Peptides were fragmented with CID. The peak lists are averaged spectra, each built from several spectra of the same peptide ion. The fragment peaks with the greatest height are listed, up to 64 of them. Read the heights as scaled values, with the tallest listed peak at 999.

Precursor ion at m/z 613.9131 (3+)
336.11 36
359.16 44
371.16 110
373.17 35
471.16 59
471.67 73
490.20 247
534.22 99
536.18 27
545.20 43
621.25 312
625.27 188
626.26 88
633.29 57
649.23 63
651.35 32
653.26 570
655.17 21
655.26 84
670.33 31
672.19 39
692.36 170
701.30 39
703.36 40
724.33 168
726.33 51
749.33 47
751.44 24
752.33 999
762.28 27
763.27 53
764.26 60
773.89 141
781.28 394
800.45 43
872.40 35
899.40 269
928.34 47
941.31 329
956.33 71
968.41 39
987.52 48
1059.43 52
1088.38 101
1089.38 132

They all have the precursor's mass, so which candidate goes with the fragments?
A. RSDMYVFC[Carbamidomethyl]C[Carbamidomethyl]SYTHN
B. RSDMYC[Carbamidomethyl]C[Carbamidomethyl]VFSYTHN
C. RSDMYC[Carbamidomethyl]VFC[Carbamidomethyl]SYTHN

The peptide is RSDMYVFC[Carbamidomethyl]C[Carbamidomethyl]SYTHN (A). The counts of b and y ions that match are 13 for A, 6 for B and 9 for C.

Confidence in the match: 99%
Assigned peaks: 359.16 (b3); 371.16 (y3); 471.16 (y7²⁺); 490.20 (b4); 534.22 (y4); 536.18 (y8-NH3²⁺); 621.25 (y5); 625.27 (a5); 626.26 (a5 iso1); 653.26 (b5); 724.33 (a6); 752.33 (b6); 763.27 (y6-H2O); 764.26 (y6-NH3); 781.28 (y6); 899.40 (b7); 941.31 (y7); 1059.43 (b8); 1088.38 (y8); 1089.38 (y8 iso1)